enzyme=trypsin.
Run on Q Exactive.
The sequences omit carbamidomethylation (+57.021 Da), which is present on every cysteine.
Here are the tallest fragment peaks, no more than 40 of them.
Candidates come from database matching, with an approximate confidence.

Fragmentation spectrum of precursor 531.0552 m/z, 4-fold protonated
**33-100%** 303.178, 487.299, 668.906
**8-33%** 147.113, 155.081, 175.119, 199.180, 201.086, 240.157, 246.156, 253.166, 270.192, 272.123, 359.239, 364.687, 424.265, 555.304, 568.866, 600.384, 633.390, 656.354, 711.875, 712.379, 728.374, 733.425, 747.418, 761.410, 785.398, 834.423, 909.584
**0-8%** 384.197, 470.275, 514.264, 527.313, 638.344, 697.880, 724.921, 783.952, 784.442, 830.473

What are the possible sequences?
LRPGMTEAEARPIVLQIAR (almost certain)

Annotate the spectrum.
  175.12 y1
  246.16 y2
  359.24 y3
  487.30 y4
  600.38 y5
  909.58 y8
  568.87 y10^2
  633.39 y11^2
  668.91 y12^2
  733.43 y13^2
  783.95 y14^2
  270.19 b2
  424.27 b4
  555.30 b5
  656.35 b6
  785.40 b7
  711.88 b13^2
  761.41 b14^2
  470.28 y4-NH3
  724.92 y13-NH3^2
  253.17 b2-NH3
  638.34 b6-H2O
  384.20 b7-H2O^2
  527.31 a5
  155.08 int. PG
  201.09 int. EA
  272.12 int. AEA
  712.38 b13^2 isotope

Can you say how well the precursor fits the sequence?
The error is +1.3 ppm, given a calculated m/z of 531.0545.

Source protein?
DUF2927 domain-containing protein (Pden_2950, A1B690), residues 318 to 336.